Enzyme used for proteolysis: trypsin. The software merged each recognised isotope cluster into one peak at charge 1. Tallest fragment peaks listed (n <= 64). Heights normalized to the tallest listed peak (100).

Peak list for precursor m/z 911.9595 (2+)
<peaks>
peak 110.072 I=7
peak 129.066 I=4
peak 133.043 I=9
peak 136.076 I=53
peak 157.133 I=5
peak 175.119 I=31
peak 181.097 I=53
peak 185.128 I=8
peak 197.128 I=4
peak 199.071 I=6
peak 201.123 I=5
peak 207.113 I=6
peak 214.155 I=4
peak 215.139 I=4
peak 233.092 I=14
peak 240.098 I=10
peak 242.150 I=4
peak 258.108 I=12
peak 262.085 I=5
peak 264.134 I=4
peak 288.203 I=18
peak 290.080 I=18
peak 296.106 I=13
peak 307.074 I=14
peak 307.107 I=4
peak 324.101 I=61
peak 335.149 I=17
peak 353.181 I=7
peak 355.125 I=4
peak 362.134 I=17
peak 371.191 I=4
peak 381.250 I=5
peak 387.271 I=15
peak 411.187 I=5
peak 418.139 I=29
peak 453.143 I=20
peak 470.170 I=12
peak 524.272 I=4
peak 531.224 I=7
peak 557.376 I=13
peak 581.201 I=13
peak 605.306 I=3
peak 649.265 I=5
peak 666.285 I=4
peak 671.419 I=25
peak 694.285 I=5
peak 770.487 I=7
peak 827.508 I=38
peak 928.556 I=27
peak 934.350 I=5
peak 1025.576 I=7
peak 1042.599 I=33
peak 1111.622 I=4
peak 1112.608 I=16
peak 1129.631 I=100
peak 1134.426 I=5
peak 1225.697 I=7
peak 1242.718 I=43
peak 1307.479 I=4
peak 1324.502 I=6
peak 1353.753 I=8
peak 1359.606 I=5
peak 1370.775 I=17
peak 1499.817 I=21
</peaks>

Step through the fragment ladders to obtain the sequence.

Precursor record: m/z 911.9595 | charge 2+ | neutral mass 1821.904 Da.

Series: y; read from: C-terminus; start: water plus a proton (19.018):
y1 175.119: +156.101 = R
y2 288.203: +113.084 = L/I
y3 387.271: +99.068 = V
y5 557.376: +170.105 = tentatively A + V, or G + L/I, order unknown
y6 671.419: +114.043 = N
y7 770.487: +99.068 = V
y8 827.508: +57.021 = G
y9 928.556: +101.048 = T
y10 1042.599: +114.043 = N
y11 1129.631: +87.032 = S
y12 1242.718: +113.087 = L/I
y13 1370.775: +128.057 = Q
y14 1499.817: +129.042 = E
How far from the last y ion to MH+? 323.09 = tentatively C(+57.02) + Y, order unknown

b-ion ladder, read starting at the N-terminus, from a single proton (1.007):
b2 324.101: +323.094 = tentatively C(+57.02) + Y, order unknown
b3 453.143: +129.042 = E
b4 581.201: +128.058 = Q
b5 694.285: +113.084 = L/I

The steps fix <gap 323.094>EQLSNTGVN<gap 170.105>VLR, where a mass stands for residues that they leave open. L = Leu or Ile.

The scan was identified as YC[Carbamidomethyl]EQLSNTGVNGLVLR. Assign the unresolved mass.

323.094: YC[Carbamidomethyl], 323.094 by calculation
170.105: GL, 170.106 by calculation
The peptide's calculated mass is 1821.904 Da.

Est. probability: 99%
Identified fragments:
imm(C(cam)) 133.043
imm(Y) 136.076
y1 175.119
internal LS 201.123
internal QL-CO 214.155
internal EQ-H2O 240.098
internal QL 242.150
internal EQ 258.108
internal C[Carbamidomethyl]E-CO 262.085
y2 288.203
internal C[Carbamidomethyl]E 290.080
a2 296.106
b2 324.101
internal EQL-H2O 353.181
internal EQL 371.191
y3 387.271
internal C[Carbamidomethyl]EQ 418.139
b3 453.143
internal C[Carbamidomethyl]EQL 531.224
y5 557.376
b4 581.201
y6 671.419
b5 694.285
y7 770.487
y8 827.508
y9 928.556
y10-NH3 1025.576
y10 1042.599
y11-H2O 1111.622
y11-NH3 1112.608
y11 1129.631
y12-NH3 1225.697
y12 1242.718
y13-NH3 1353.753
y13 1370.775
y14 1499.817